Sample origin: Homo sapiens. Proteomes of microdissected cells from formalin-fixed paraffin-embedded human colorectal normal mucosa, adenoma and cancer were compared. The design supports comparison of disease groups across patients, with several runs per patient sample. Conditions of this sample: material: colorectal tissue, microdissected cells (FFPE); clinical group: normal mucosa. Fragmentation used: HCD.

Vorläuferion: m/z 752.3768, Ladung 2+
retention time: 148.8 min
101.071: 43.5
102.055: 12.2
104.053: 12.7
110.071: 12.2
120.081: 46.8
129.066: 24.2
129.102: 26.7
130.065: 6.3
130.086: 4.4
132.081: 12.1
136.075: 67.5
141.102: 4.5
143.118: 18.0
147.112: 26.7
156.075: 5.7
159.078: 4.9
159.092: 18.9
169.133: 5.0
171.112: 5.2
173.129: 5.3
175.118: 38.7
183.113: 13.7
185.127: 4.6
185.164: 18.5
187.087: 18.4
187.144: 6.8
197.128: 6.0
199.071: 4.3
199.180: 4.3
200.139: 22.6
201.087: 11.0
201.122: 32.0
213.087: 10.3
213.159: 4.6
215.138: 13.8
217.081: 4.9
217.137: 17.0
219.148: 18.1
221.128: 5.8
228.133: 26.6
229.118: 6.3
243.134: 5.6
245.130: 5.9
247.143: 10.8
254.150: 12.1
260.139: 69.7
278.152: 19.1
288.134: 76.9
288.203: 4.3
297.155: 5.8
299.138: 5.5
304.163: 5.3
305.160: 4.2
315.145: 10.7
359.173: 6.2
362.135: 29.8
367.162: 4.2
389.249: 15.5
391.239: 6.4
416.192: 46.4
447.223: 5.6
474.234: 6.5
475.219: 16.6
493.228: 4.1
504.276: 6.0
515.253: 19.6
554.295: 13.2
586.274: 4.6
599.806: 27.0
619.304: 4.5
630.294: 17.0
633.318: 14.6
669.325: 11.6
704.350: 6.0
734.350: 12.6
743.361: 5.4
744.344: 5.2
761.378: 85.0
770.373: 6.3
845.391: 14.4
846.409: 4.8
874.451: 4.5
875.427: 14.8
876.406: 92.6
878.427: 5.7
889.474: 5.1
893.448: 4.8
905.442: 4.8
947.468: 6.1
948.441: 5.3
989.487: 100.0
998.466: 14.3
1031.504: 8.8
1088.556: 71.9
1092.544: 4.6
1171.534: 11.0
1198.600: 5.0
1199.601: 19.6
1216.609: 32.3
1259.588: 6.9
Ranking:
- TWQVLDGAEDTLR | secure
Mods: none
Calculated monoisotopic mass: 1502.7365 Da
Matched intensity: 57%
From protein: Haloacid dehalogenase-like hydrolase domain-containing protein 3 (HDHD3, Q9BSH5)
Residues: 110-122
Stretches of unproven order: T1-W2
Matched peaks: 101.071: immonium Q | 102.055: immonium E | 129.066: GA internal | 159.092: immonium W | 175.118: y1 | 185.164: VL-CO internal | 187.144: TL-CO internal | 197.128: TL-H2O internal | 199.071: DT-H2O internal | 200.139: QV-CO internal | 201.087: AE internal | 201.122: LD-CO internal | 213.159: VL internal | 215.138: TL internal | 217.081: DT internal | 228.133: QV internal | 229.118: LD internal | 260.139: a2 | 288.134: b2 | 288.203: y2 | 315.145: WQ internal | 389.249: y3 | 416.192: b3 | 504.276: y4 | 599.806: y11-H2O++ | 633.318: y5 | 704.350: y6 | 744.344: y7-NH3 | 761.378: y7 | 876.406: y8 | 989.487: y9 | 1088.556: y10 | 1198.600: y11-H2O | 1216.609: y11